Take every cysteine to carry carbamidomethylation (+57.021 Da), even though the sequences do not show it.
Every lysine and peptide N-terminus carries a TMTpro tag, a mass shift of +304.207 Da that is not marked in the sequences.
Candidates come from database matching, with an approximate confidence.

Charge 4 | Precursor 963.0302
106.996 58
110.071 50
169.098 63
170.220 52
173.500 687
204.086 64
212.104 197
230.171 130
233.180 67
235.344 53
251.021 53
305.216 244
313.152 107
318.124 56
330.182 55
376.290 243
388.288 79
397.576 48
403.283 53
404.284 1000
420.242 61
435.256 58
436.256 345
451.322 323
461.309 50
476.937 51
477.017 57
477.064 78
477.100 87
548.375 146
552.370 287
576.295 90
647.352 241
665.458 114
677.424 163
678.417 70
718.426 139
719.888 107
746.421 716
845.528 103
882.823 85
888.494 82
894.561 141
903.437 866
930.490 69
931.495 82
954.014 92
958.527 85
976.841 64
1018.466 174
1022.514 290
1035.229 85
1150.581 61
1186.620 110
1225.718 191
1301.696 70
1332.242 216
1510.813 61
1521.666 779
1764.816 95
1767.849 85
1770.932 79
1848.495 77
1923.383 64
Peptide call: MPNVPNTQPAIMKPTEEHPAYTQITK, probability 90%
Modified residues: only the fixed ones | Chemical formula: C153[13C]21H281N37[15N]6O49S2 | Calculated mass: 3848.0786 Da | Backbone bonds with an ion: 10 of 25 | Protein match: Secretory carrier-associated membrane protein 1 (Scamp1, Q8K021) | Protein positions: 53-78 | Neutral mass: 3848.092 Da | Residues the ladder does not order: P2-N3, P5-Q8, P9-H18, P19-A20, T22-Q23
Fragment matches: 110.071 = immonium H, 305.216 = intact tag, 313.152 = internal PNT, 436.256 = b1, 451.322 = y1, 552.370 = y2, 647.352 = b3, 665.458 = y3, 718.426 = a4, 746.421 = b4, 845.528 = internal PAIMK, 888.494 = y18^3, 894.561 = y5, 931.495 = b20^3, 958.527 = precursor-18^4, 1035.229 = y22^3, 1186.620 = b8, 1225.718 = y8, 1332.242 = y18^2

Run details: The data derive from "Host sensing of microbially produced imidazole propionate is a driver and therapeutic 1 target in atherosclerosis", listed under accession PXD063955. Species sampled: Mus musculus. Digestion of the proteins employed trypsin. Fragmentation by HCD; spectra measured on Orbitrap Fusion.